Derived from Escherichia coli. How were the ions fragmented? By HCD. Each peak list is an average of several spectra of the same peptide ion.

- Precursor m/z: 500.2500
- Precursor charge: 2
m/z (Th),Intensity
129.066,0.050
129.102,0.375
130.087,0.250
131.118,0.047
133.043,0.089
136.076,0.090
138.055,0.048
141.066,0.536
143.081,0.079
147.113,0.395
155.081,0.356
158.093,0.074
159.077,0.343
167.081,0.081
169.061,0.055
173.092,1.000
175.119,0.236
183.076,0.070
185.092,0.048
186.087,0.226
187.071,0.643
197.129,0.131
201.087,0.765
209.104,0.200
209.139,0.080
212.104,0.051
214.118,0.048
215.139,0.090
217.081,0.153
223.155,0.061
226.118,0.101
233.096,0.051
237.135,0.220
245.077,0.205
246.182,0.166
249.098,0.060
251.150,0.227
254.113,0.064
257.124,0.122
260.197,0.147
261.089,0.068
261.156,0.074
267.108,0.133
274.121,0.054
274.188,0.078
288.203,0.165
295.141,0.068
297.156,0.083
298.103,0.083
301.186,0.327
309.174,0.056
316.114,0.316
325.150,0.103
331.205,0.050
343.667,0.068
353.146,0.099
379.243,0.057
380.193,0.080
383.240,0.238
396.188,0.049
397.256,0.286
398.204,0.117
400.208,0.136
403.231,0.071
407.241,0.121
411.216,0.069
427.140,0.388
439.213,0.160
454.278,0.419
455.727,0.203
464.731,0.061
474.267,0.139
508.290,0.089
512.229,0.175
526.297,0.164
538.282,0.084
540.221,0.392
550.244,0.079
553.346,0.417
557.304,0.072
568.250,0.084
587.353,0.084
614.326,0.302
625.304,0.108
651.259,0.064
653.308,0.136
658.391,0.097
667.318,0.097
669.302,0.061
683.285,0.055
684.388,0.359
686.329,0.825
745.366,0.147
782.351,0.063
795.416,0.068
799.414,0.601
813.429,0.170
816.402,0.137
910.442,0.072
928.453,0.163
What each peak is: y1 +K (147.113) | y2 +V (246.182) | y3 +H (383.240) | y4 +A (454.278) | y5 +V (553.346) | y6 +M (684.388) | y7 +E (813.429) | y8 +D (928.453) | y8^2 (464.731) | b2 +AD (187.071) | b3 +E (316.114) | y1-H2O (129.102) | y1-NH3 (130.087) | y7-H2O (795.416) | y8-H2O (910.442) | y8-H2O^2 (455.727) | b2-H2O (169.061) | b3-H2O (298.103) | a2 (159.077) | int. VAHV (407.241) | int. MVAH (439.213)
Best candidate: ADEMVAHVK
How sure: secure
Formula: C42H70N12O14S | Intensity explained: 29% | Backbone bonds with an ion: 8 of 8 | Residues the ladder does not order: none